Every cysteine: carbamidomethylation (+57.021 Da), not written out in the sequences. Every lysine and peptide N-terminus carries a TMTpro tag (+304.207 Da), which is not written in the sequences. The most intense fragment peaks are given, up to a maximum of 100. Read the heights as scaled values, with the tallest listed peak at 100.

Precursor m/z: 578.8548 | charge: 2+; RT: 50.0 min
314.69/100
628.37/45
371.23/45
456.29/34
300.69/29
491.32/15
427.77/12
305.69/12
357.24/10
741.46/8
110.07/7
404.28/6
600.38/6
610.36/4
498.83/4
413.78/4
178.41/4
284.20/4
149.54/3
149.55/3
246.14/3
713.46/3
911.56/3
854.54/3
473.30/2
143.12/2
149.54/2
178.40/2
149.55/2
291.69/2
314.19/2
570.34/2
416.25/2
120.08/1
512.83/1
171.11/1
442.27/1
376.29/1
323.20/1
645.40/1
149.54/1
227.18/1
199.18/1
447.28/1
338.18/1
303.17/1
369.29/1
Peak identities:
- 246.14: y2
- 303.17: y3
- 416.25: y4
- 404.28: b1
- 491.32: b2
- 628.37: b3
- 741.46: b4
- 371.23: b4²⁺
- 854.54: b5
- 427.77: b5²⁺
- 911.56: b6
- 456.29: b6²⁺
- 512.83: b7²⁺
- 473.30: b2-H2O
- 610.36: b3-H2O
- 447.28: b6-H2O²⁺
- 376.29: a1
- 600.38: a3
- 713.46: a4
- 570.34: parent-NH3²⁺
- 143.12: int. LG-CO
- 171.11: int. LG
- 199.18: int. LL-CO
- 227.18: int. LL
- 284.20: int. LLG
- 338.18: int. SHL
- 110.07: H immonium
Call: VSHLLGIN
Assignment confidence: almost certain
Elemental formula: C46[13C]7H90N12[15N]2O14; Precursor mass error: +1.2 ppm; Share of listed intensity explained: 54%; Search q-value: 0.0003; Protein's organism: Homo sapiens; Observed mass: 1155.695 Da; Cleavage: one end was not made by the enzyme

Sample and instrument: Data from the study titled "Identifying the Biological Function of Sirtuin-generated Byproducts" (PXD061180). The analysed material came from Homo sapiens. Conditions of this sample: strain: HCT116; material: cell lysate; extract: soluble fraction after 48-58 °C heat gradient; multiplexed treatments: water control, O-acetyl-ADP-ribose, ADP-ribose, nicotinamide, NAD, AMP (1 mM each). The peptides result from digestion with trypsin. Measured on Orbitrap Fusion Lumos (HCD).